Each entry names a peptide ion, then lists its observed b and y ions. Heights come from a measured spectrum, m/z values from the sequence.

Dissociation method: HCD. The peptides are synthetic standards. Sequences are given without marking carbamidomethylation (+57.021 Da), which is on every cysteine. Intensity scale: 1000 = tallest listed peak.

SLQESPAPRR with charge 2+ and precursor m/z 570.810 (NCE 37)
[342.201,1000] <y6++>;[175.119,730] <y1>;[596.363,580] <y5>;[470.752,530] <y8++>;[201.123,440] <b2>;
[683.395,400] <y6>;[527.294,390] <y9++>;[812.437,310] <y7>;[329.182,260] <b3>;[298.685,230] <y5++>;
[940.496,220] <y8>;[966.500,180] <b9>;[428.273,160] <y3>;[458.225,120] <b4>;[406.722,40] <y7++>;
[545.257,40] <b5>;[499.310,30] <y4>

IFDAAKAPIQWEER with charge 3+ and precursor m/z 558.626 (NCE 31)
[957.479,1000] <y7>;[707.360,590] <y12++>;[1028.516,530] <y8>;[780.894,380] <y13++>;[619.283,170] <y4>;
[747.342,160] <y5>;[261.160,150] <b2>;[578.809,140] <y9++>;[649.846,140] <y11++>;[304.162,110] <y2>;
[614.328,110] <y10++>;[376.187,70] <b3>;[479.243,70] <y7++>;[1156.611,70] <y9>;[175.119,50] <y1>;
[433.204,50] <y3>;[514.762,40] <y8++>;[717.393,30] <b7>;[860.426,30] <y6>;[407.727,20] <b8++>;
[814.446,10] <b8>;[927.530,10] <b9>

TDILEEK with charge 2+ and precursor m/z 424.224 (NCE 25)
[631.366,1000] <y5>;[518.282,680] <y4>;[217.082,600] <b2>;[746.393,390] <y6>;[276.155,220] <y2>;
[405.198,190] <y3>;[330.166,130] <b3>;[147.113,60] <y1>;[316.187,50] <y5++>;[443.250,20] <b4>

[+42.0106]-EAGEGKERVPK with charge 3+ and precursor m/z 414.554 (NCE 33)
[535.801,1000] <y10++>;[500.283,820] <y9++>;[244.166,610] <y2>;[407.251,590] <y7++>;[628.378,320] <y5>;
[813.494,260] <y7>;[471.772,220] <y8++>;[499.335,160] <y4>;[147.113,120] <y1>;[243.098,70] <b2>;
[378.740,60] <y6++>;[756.473,60] <y6>;[343.234,30] <y3>;[300.119,20] <b3>;[450.215,20] <b8++>;
[999.558,20] <y9>;[314.692,10] <y5++>

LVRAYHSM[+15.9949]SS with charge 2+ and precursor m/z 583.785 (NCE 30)
[740.420,1000] <b6>;[487.747,910] <b8++>;[414.230,760] <b7++>;[531.263,610] <b9++>;[603.361,390] <b5>;
[370.714,320] <b6++>;[827.452,290] <b7>;[427.149,200] <y4>;[564.208,130] <y5>;[369.261,120] <b3>;
[440.298,100] <b4>;[193.082,90] <y2>;[340.117,90] <y3>;[954.410,90] <y8>

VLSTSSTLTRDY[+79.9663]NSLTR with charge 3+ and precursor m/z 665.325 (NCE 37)
[891.407,1000] <y15++>;[797.367,240] <y13++>;[847.891,210] <y14++>;[213.160,180] <b2>;[947.949,180] <y16++>;
[175.119,140] <y1>;[753.851,140] <y12++>;[710.335,70] <y11++>;[603.269,60] <y9++>;[659.811,50] <y10++>;
[276.167,30] <y2>;[476.283,30] <y4>;[552.745,30] <y8++>;[300.192,20] <b3>;[590.326,20] <y5>;
[389.251,10] <y3>;[1205.531,10] <y9>

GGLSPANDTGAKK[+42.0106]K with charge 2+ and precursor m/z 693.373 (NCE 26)
[536.293,1000] <y10++>;[1071.579,620] <y10>;[579.809,500] <y11++>;[315.166,240] <b4>;[674.420,140] <y6>;
[228.134,130] <b3>;[903.489,80] <y8>;[1158.611,80] <y11>;[317.218,70] <y2>;[636.351,60] <y12++>;
[789.446,60] <y7>;[974.527,60] <y9>;[712.326,50] <b8>;[445.313,40] <y3>;[147.113,30] <y1>;
[483.256,30] <b6>;[573.372,30] <y5>;[1069.527,30] <b12>;[1239.633,30] <b13>;[412.219,20] <b5>;
[664.862,20] <y13++>;[452.248,10] <y8++>;[487.767,10] <y9++>;[516.350,10] <y4>;[597.299,10] <b7>;
[941.432,10] <b11>

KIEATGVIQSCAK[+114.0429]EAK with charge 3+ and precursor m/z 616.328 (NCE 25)
[699.404,1000] <b7>;[907.430,770] <y7>;[812.488,440] <b8>;[1035.489,330] <y8>;[820.398,260] <y6>;
[600.335,210] <b6>;[660.367,210] <y5>;[574.790,150] <y9++>;[454.219,140] <y7++>;[518.248,130] <y8++>;
[589.330,130] <y4>;[218.150,120] <y2>;[803.399,110] <y14++>;[406.747,100] <b8++>;[940.546,100] <b9>;
[147.113,90] <y1>;[859.941,80] <y15++>;[347.193,60] <y3>;[350.205,60] <b7++>;[1148.573,60] <y9>;
[410.703,50] <y6++>;[470.777,50] <b9++>;[514.293,50] <b10++>;[815.417,50] <b14++>;[750.896,40] <b13++>;
[850.935,40] <b15++>;[371.229,30] <b3>;[442.266,30] <b4>;[543.314,30] <b5>;[738.877,30] <y13++>;
[1027.578,30] <b10>;[242.186,20] <b2>;[652.835,20] <y11++>;[330.687,10] <y5++>;[594.308,10] <b11++>;
[1258.646,10] <b12>

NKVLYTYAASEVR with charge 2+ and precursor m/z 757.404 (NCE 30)
[1172.595,1000] <y10>;[1059.510,720] <y9>;[342.214,550] <b3>;[1271.663,530] <y11>;[896.447,460] <y8>;
[243.145,430] <b2>;[455.298,240] <b4>;[795.400,230] <y7>;[632.336,140] <y6>;[274.187,110] <y2>;
[618.361,100] <b5>;[561.299,80] <y5>;[700.383,70] <y12++>;[175.119,50] <y1>;[490.262,50] <y4>;
[719.409,40] <b6>;[882.472,20] <b7>

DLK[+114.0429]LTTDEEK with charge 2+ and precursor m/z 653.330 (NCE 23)
[835.404,1000] <y7>;[539.275,900] <y8++>;[471.256,690] <b3>;[722.320,550] <y6>;[595.817,350] <y9++>;
[584.340,270] <b4>;[1077.542,250] <y8>;[621.273,200] <y5>;[276.155,100] <y2>;[520.225,90] <y4>;
[685.388,80] <b5>;[147.113,70] <y1>;[229.118,70] <b2>;[405.198,70] <y3>;[1030.505,60] <b8>;
[1159.548,60] <b9>;[901.463,40] <b7>

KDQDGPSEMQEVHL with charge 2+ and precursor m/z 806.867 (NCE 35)
[269.161,1000] <y2>;[487.215,240] <b4>;[857.364,150] <b8>;[1126.520,130] <y10>;[244.129,110] <b2>;
[368.229,110] <y3>;[1245.505,100] <b11>;[1344.574,100] <b12>;[988.404,90] <b9>;[372.188,80] <b3>;
[1116.463,80] <b10>;[497.272,70] <y4>;[756.371,70] <y6>;[1069.498,70] <y9>;[623.256,50] <b11++>;
[741.320,50] <b13++>;[544.236,40] <b5>;[625.330,40] <y5>;[728.321,30] <b7>;[1241.547,30] <y11>;
[494.706,20] <b9++>;[885.413,20] <y7>;[972.445,20] <y8>